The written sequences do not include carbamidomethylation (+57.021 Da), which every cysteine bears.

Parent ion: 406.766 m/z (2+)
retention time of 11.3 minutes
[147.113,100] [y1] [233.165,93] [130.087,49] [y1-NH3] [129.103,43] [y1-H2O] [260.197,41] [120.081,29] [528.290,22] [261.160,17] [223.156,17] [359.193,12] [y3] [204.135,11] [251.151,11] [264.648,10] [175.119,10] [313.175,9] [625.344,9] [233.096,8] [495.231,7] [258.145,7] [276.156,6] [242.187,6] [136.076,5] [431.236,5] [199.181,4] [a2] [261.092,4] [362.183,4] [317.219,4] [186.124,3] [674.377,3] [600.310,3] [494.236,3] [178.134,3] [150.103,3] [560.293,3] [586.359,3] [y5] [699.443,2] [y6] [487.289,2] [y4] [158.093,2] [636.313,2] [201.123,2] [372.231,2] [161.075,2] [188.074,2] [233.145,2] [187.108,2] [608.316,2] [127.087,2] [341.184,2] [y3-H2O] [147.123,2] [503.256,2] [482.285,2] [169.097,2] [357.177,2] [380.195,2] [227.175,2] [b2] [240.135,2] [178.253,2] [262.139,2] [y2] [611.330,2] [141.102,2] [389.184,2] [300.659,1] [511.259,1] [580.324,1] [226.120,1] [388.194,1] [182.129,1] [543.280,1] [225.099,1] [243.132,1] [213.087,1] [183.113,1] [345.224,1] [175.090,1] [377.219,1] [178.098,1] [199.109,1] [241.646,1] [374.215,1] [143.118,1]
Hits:
- ILVKPDK (0.99)
Chemical formula: C38H69N9O10
Theoretical neutral mass: 811.5167 Da
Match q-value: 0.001
Measured neutral mass: 811.517 Da
Residues the ladder does not order: none

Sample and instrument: Sample origin: Moorella thermoacetica ATCC 39073. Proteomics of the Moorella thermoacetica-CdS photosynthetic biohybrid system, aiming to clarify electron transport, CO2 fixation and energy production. Cleavage enzyme: trypsin. Spectra were acquired by HCD fragmentation; the instrument was Orbitrap Fusion Lumos.